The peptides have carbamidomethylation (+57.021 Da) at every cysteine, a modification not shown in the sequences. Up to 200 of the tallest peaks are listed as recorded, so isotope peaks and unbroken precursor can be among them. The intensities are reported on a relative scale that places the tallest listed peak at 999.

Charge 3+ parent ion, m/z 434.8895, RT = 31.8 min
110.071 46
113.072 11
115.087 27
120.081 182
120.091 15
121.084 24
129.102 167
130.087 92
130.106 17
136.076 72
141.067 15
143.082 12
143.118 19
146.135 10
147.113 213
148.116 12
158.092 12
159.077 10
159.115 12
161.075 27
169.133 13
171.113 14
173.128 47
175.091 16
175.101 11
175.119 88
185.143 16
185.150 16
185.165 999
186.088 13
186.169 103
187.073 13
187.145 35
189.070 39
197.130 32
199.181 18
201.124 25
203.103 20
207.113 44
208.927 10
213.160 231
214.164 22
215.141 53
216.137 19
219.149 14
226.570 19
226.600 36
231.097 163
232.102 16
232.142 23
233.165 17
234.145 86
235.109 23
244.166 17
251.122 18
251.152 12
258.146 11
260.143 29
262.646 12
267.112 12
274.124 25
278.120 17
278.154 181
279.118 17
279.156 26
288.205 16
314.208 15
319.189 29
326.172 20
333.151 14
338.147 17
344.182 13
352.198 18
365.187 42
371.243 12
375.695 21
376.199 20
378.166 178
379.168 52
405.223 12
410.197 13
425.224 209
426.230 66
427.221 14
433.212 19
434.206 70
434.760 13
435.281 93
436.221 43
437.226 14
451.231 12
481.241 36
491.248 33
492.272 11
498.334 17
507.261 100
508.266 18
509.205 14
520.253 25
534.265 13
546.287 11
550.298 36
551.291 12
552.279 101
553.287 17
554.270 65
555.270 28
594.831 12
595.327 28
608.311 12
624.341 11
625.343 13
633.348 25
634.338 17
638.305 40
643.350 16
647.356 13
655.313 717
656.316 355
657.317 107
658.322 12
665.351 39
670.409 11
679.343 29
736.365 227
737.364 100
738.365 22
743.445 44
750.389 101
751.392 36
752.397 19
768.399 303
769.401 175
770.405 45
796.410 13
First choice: TIHEALMAAMSK, confident
Modifications: none
Elemental formula: C55H95N15O17S2
Theoretical neutral mass: 1301.6472 Da
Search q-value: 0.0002
Order taken from the database: T1-I2
Fragment ions: imm H = 110.071 | y1-H2O = 129.102 | y1-NH3 = 130.087 | y1-H2O 13C = 130.106 | y1 = 147.113 | y1 13C = 148.116 | a2 = 187.145 | b2-H2O = 197.130 | b2 = 215.141 | y2-H2O = 216.137 | y2 = 234.145 | b3 = 352.198 | y3 = 365.187 | b8-H2O^2 = 425.224 | b4 = 481.241 | y5 = 507.261 | y5 13C = 508.266 | b5-H2O = 534.265 | b5 = 552.279 | b5 13C = 553.287 | y6 = 638.305 | b6-H2O = 647.356 | b7 = 796.410

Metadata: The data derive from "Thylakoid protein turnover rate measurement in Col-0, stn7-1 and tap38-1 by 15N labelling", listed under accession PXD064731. The specimen is from Arabidopsis thaliana. Sample conditions: strain: Col-0; genotype: wild type; treatment: 15N metabolic labelling. The enzyme used for digestion was trypsin. Fragment spectra were generated by HCD and measured on Orbitrap Exploris 240.